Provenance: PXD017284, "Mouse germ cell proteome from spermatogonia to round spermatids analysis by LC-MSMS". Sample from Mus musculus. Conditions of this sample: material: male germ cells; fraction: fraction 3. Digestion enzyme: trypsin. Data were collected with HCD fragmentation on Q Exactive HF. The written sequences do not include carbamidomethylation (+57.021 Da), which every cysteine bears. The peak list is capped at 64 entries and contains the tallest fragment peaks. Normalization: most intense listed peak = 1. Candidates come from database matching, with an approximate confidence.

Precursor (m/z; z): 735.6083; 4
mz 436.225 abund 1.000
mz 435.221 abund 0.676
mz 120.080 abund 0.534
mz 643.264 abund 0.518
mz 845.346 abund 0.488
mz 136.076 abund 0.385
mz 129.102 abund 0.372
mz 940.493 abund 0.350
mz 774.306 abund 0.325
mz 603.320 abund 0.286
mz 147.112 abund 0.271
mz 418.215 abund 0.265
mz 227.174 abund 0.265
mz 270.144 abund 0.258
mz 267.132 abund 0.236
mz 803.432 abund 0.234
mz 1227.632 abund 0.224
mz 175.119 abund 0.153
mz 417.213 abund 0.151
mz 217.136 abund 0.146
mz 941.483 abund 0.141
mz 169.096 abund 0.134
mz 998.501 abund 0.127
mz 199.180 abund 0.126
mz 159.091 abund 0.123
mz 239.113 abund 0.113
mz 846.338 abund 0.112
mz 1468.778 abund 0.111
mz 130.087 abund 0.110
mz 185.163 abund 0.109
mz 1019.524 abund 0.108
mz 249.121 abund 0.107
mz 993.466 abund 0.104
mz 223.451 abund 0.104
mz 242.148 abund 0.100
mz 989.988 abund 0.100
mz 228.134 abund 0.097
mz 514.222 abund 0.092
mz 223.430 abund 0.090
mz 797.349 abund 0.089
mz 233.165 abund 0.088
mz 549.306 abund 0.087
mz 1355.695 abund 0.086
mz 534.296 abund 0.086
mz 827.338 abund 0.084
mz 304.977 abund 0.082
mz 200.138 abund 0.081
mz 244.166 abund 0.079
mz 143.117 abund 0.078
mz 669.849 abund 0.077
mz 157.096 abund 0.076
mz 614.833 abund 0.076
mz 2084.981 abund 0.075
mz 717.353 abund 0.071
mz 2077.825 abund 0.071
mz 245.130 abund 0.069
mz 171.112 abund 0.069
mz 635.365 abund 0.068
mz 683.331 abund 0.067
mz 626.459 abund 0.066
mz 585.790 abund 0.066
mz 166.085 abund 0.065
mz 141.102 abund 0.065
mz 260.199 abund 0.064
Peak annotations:
m/z 175.119: y1
m/z 603.320: y5
m/z 803.432: y7
m/z 940.493: y8
m/z 1227.632: y11
m/z 1355.695: y12
m/z 1468.778: y13
m/z 998.501: y18^2+
m/z 239.113: b2
m/z 514.222: b5
m/z 643.264: b6
m/z 774.306: b7
m/z 845.346: b8
m/z 669.849: y12-NH3^2+
m/z 989.988: y18-NH3^2+
m/z 827.338: b8-H2O
m/z 228.134: internal AVG
Possible sequences:
1. HTSSTEMAVGNENILQSTVHTVSLNNR: secure, 99%
Modifications: none
Chemical formula: C120H199N39O45S
Calculated mass: 2938.4203 Da
Share of listed intensity explained: 31%
Protein: Breast cancer type 1 susceptibility protein homolog (Brca1, P48754)
Species: Mus musculus
Measured neutral mass: 2938.404 Da
Order not shown by the fragments: H1-T2, S3-T5, G10-I14, S17-V19, T21-V22, S23-N26